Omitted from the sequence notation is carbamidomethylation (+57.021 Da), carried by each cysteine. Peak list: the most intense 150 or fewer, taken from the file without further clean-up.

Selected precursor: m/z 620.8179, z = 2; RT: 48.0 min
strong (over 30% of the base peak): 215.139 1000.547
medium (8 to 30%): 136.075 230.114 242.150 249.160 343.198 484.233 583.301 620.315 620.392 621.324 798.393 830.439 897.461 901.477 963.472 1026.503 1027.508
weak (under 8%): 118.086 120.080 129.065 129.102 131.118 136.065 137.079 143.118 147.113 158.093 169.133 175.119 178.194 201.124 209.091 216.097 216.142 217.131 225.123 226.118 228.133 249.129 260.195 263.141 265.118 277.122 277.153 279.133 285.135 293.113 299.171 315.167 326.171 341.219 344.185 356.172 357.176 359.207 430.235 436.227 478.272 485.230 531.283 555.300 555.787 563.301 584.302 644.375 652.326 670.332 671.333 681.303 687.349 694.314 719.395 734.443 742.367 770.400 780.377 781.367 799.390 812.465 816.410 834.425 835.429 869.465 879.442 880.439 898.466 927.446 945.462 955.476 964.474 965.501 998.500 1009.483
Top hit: FHAQVSQVEPV (0.99)
Modified residues: none; Calculated monoisotopic mass: 1239.6248 Da; Bond coverage: 9 of 10; Protein match: Protein-cysteine N-palmitoyltransferase HHAT-like protein (HHATL, Q9HCP6); Protein's organism: Homo sapiens; Neutral mass: 1239.621 Da; Cleavage: one end was not made by the enzyme
Matched peaks: 118.09 (y1) | 215.14 (y2) | 344.19 (y3) | 285.14 (b2) | 356.17 (b3) | 484.23 (b4) | 583.30 (b5) | 670.33 (b6) | 798.39 (b7) | 897.46 (b8) | 1026.50 (b9) | 326.17 (y3-H2O) | 652.33 (b6-H2O) | 780.38 (b7-H2O) | 781.37 (b7-NH3) | 879.44 (b8-H2O) | 1009.48 (b9-NH3) | 770.40 (a7) | 869.47 (a8) | 216.10 (SQ internal) | 228.13 (QV internal) | 299.17 (AQV internal) | 315.17 (QVS internal) | 357.18 (QVE internal) | 120.08 (F immonium) | 216.14 (y2 isotope) | 584.30 (b5 isotope) | 671.33 (b6 isotope) | 799.39 (b7 isotope) | 880.44 (b8-H2O isotope) | 898.47 (b8 isotope) | 1027.51 (b9 isotope)

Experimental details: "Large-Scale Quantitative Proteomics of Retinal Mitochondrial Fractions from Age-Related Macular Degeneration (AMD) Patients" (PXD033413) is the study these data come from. This sample is of Homo sapiens origin. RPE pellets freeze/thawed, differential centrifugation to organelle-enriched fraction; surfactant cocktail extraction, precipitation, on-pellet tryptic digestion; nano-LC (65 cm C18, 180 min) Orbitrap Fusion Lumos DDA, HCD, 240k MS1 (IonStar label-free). Protein cleavage by trypsin. What were the spectra measured on? Orbitrap Fusion Lumos.